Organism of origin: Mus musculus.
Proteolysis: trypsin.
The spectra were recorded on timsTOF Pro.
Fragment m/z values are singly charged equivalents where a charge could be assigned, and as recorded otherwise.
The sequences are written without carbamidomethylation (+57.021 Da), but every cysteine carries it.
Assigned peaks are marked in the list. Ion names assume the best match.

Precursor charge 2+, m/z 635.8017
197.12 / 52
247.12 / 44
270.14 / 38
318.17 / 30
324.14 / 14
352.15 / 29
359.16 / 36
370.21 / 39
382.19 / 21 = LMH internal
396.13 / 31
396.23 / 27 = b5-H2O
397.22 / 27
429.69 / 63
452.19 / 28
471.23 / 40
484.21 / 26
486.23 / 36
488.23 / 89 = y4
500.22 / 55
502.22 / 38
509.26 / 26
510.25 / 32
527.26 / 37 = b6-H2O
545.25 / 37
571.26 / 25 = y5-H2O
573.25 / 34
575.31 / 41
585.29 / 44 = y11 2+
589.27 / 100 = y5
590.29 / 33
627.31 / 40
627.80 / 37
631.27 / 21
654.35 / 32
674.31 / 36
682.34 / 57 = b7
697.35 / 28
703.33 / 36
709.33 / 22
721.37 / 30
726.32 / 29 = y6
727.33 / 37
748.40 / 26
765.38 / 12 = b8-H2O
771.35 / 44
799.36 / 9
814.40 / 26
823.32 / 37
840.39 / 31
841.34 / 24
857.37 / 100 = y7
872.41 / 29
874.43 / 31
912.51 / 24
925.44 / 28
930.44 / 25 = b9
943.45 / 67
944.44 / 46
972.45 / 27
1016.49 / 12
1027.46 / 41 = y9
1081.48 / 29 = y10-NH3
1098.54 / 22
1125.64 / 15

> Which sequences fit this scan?
TAAGLMHTFNAH (99%)

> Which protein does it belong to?
Selenide, water dikinase 2 (Sephs2, P97364), residues 304 to 315 (shared; other genes: 1).

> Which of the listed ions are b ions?
b7 and b9.

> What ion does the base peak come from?
The signal at m/z 589.27 is annotated y5: the last 5 residues (TFNAH), charge 1+.

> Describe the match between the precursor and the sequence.
The expected m/z is 635.8035, making the error -2.8 ppm.